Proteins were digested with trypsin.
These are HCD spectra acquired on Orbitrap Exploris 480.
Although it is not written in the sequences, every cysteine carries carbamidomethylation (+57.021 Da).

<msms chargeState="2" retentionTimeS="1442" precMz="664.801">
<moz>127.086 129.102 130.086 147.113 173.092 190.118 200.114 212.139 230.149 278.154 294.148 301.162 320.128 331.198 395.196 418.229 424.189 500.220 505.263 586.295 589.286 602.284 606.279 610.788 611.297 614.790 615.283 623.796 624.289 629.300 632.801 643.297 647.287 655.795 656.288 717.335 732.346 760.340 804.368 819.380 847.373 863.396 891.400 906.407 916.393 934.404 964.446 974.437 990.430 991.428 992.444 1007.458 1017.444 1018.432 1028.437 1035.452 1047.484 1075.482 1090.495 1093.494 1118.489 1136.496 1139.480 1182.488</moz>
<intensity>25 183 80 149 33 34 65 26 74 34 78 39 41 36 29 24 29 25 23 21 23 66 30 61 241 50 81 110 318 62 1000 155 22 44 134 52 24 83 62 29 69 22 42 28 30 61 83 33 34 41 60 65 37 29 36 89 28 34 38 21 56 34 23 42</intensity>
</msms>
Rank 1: [+43.0058]-RTPSSGMSSTM[+15.9949]K
Confidence: more likely than not
Other contenders: none in contention
Annotated peaks:
147.113: y1
294.148: y2
395.196: y3
1028.437: y10
200.114: b1
301.162: b2
629.300: b6
760.340: b7
847.373: b8
424.189: b8++
934.404: b9
1035.452: b10
1182.488: b11
129.102: y1-H2O
130.086: y1-NH3
230.149: y2-CH4SO
331.198: y3-CH4SO
418.229: y4-CH4SO
505.263: y5-CH4SO
964.446: y10-CH4SO
916.393: b9-H2O
1017.444: b10-H2O
1018.432: b10-NH3
1118.489: b11-CH4SO
732.346: a7
819.380: a8
906.407: a9
1007.458: a10
632.801: parent-CH4SO++
655.795: parent-H2O++
656.288: parent-NH3++